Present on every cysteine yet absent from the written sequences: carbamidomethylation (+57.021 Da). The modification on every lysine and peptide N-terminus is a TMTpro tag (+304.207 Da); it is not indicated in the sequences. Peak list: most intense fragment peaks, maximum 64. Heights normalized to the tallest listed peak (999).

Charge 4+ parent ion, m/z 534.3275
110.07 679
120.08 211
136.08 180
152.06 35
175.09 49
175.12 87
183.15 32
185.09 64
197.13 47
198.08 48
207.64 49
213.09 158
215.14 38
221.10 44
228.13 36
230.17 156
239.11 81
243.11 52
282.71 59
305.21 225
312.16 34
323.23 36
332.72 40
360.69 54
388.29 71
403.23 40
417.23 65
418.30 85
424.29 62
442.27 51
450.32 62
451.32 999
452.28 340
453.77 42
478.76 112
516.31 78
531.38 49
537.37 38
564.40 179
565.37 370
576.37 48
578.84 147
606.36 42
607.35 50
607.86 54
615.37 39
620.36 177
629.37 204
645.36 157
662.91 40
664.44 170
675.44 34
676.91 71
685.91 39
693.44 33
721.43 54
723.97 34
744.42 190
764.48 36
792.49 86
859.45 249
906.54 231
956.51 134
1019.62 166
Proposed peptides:
1) FLVQNIHTLAELK (prob. 0.99)
Modifications: only the fixed ones
Calculated monoisotopic mass: 2133.2807 Da
Explained intensity: 65%
From protein: Ribosome biogenesis protein BRX1 homolog (BRIX1, Q8TDN6)
Organism: Homo sapiens
Precursor neutral mass: 2133.281 Da
Residues the ladder does not order: none
Marked peaks:
- 110.07: imm(H)
- 120.08: imm(F)
- 197.13: internal TL-H2O
- 215.14: internal TL
- 221.10: internal HT-H2O
- 228.13: internal VQ
- 239.11: internal HT
- 243.11: internal QN
- 282.71: y2^2+
- 305.21: whole tag
- 424.29: a1
- 451.32: y1
- 452.28: b1
- 537.37: a2
- 564.40: y2
- 565.37: b2
- 578.84: b7^2+
- 606.36: y8-NH3^2+
- 620.36: b8-H2O^2+
- 629.37: b8^2+
- 664.44: b3
- 675.44: y3-H2O
- 676.91: b9-H2O^2+
- 685.91: b9^2+
- 693.44: y3
- 721.43: b10^2+
- 764.48: y4
- 792.49: b4
- 906.54: b5
- 1019.62: b6

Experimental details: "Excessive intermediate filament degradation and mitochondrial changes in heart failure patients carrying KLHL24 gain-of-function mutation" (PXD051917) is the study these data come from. The sample is from Homo sapiens. Proteolysis was carried out with trypsin. The measurements used Orbitrap Exploris 480 as the mass spectrometer and HCD for fragmentation.